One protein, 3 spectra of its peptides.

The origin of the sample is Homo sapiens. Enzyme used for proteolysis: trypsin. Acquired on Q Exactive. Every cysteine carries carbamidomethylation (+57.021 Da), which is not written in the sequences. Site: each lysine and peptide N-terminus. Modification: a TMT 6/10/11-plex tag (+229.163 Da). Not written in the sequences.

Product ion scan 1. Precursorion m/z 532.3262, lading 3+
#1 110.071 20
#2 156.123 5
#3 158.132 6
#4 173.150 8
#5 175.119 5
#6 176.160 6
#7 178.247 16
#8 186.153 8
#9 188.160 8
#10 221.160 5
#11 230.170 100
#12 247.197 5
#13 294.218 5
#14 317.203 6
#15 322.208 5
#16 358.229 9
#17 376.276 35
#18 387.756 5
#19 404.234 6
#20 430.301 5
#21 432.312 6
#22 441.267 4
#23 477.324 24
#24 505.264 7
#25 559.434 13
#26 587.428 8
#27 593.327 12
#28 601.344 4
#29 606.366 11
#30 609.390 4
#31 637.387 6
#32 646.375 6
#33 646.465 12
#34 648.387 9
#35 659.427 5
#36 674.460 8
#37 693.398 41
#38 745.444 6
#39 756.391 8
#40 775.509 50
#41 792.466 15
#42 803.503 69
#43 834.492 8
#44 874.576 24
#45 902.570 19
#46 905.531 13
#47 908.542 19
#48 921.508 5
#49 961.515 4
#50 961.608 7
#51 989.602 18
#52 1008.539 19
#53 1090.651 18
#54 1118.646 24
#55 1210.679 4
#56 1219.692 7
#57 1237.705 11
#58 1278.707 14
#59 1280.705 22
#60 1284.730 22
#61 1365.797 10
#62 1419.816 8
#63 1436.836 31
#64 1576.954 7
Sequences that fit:
1) KSEVSETK | 99%
Annotated peaks:
whole tag: 230.17
b1++: 294.22
y1: 376.28
y2: 477.32
a1: 559.43
b1: 587.43
b7-H2O++: 601.34
y3: 606.37
a2: 646.47
b2: 674.46
y4: 693.40
a3: 775.51
y5: 792.47
b3: 803.50
a4: 874.58
b4: 902.57
y6: 921.51
a5: 961.61
b5: 989.60
y7: 1008.54
a6: 1090.65
b6: 1118.65
b7: 1219.69

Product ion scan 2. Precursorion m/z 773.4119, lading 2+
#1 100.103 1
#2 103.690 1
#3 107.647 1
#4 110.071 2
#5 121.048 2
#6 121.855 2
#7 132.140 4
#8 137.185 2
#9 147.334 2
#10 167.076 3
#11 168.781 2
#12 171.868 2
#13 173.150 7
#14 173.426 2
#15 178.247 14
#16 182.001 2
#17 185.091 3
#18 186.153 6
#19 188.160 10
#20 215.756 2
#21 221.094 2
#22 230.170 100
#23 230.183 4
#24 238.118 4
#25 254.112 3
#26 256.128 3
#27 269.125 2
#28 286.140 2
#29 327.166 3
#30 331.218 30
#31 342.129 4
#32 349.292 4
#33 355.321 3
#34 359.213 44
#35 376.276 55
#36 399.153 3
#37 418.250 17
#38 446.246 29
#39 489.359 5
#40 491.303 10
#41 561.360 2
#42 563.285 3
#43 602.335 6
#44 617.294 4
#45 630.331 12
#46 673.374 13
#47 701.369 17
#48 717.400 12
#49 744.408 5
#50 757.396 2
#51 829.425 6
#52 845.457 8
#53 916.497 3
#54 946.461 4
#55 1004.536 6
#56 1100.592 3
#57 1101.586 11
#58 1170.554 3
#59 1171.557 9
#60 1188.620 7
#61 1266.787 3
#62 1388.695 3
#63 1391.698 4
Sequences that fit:
1) ESPSAAGPEDK | 99%
Annotated peaks:
internal-SP: 185.09
whole tag: 230.17
internal-PSA-H2O: 238.12
internal-PSA: 256.13
internal-PSAA: 327.17
a1: 331.22
internal-PED: 342.13
b1: 359.21
y1: 376.28
internal-GPED: 399.15
a2: 418.25
b2: 446.25
y2: 491.30
y3-H2O: 602.34
b4: 630.33
a5: 673.37
b5: 701.37
y4: 717.40
y5-NH3: 757.40
b7: 829.43
y6: 845.46
y7: 916.50
b10: 1170.55

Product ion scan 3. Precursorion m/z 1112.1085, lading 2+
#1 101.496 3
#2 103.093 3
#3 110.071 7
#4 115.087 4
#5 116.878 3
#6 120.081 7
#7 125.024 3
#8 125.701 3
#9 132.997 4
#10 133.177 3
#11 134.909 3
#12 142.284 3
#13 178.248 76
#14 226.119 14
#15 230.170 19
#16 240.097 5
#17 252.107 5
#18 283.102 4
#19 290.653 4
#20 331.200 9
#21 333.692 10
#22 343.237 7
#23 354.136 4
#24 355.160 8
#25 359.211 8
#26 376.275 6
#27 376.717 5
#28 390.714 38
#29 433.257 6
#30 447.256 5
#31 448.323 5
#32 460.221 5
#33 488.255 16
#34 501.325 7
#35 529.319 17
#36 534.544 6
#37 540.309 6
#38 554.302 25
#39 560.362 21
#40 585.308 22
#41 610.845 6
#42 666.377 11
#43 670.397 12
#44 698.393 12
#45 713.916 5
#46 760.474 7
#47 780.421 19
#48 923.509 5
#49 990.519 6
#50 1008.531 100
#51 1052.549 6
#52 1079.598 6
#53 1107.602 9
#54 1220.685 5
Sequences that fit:
1) EEPIPQEPQWSLPSK | 99%
Annotated peaks:
whole tag: 230.17
b1: 359.21
y1: 376.28
b2: 488.26
y3: 560.36
b3: 585.31
a4: 670.40
b4: 698.39
y5: 760.47
b6: 923.51
b7: 1052.55

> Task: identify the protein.
MAP7 domain-containing protein 1 (MAP7D1, Q3KQU3).

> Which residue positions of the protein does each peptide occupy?
ESPSAAGPEDK (516-526), KSEVSETK (721-728), EEPIPQEPQWSLPSK (764-778).

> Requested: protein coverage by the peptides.
A total of 34 of 841 residues (4%).